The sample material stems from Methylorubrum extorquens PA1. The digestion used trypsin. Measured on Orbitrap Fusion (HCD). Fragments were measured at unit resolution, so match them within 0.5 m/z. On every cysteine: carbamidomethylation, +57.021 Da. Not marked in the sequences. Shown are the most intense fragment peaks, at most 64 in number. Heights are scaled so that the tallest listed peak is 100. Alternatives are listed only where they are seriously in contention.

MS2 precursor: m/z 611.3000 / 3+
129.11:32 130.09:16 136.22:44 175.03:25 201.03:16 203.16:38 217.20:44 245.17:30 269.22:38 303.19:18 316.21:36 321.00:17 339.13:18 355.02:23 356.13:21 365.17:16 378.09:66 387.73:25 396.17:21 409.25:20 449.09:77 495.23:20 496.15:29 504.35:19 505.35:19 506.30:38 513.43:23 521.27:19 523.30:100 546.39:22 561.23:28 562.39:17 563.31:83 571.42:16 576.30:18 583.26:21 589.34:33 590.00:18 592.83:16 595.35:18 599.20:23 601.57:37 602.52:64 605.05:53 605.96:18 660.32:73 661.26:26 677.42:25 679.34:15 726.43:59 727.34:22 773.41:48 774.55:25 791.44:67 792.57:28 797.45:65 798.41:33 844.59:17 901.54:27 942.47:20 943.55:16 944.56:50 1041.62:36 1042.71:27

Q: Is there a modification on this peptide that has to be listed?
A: Modifications to report: none.

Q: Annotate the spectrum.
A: [(136.22, "immonium Y"), (175.03, "y1+"), (339.13, "b7++"), (396.17, "b8++"), (409.25, "y3+ or b4+"), (505.35, "b5-H2O+"), (506.30, "y4+"), (521.27, "y9++"), (523.30, "b5+"), (563.31, "y5+"), (660.32, "b7-NH3+"), (661.26, "b7-NH3+ M+1"), (677.42, "b7+"), (726.43, "y6+"), (727.34, "y6+ M+1"), (791.44, "b8+"), (792.57, "b8+ M+1"), (797.45, "y7+"), (798.41, "y7+ M+1"), (944.56, "y8+"), (1041.62, "y9+"), (1042.71, "y9+ M+1")]

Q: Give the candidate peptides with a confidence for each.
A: HSLANPGNPFAYGPYAR (near certain, 99%)

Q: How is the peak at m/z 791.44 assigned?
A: m/z 791.44 corresponds to b8+, i.e. the first 8 residues (HSLANPGN), charge 1+.